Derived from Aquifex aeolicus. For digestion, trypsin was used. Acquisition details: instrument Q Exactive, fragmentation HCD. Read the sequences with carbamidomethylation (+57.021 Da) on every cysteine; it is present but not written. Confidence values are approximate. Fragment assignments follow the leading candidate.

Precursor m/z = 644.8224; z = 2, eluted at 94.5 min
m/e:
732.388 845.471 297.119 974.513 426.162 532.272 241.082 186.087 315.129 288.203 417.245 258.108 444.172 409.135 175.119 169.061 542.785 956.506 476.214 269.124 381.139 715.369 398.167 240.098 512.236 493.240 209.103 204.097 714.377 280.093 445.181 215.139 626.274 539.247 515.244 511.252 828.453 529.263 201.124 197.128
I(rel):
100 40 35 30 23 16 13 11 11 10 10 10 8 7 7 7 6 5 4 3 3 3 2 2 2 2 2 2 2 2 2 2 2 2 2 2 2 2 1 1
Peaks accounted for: y1 +R = 175.119; y2 +L = 288.203; y3 +E = 417.245; y4 +D = 532.272; y6 +SI = 732.388; y7 +I = 845.471; y8 +E = 974.513; b3 +EGQ = 315.129; b4 +E = 444.172; y4-NH3 = 515.244; y6-H2O = 714.377; y6-NH3 = 715.369; y7-NH3 = 828.453; y8-H2O = 956.506; y9-H2O 2+ = 542.785; b2-H2O = 169.061; b3-H2O = 297.119; b4-H2O = 426.162; b5-H2O = 539.247; b6-H2O = 626.274; int. GQ = 186.087; int. IS = 201.124; int. QE-H2O = 240.098; int. QE = 258.108
Ranked matches:
1. EGQEISIDELR, 0.99
Elemental formula: C53H89N15O22
Monoisotopic mass: 1287.6307 Da
Mass error: -0.3 ppm
Share of listed intensity explained: 87%
Cleavages seen: 7 of 10
From protein: Elongation factor G (fusA, O66428)
Location: 236-246
Taxon: Aquifex aeolicus
Observed mass: 1287.630 Da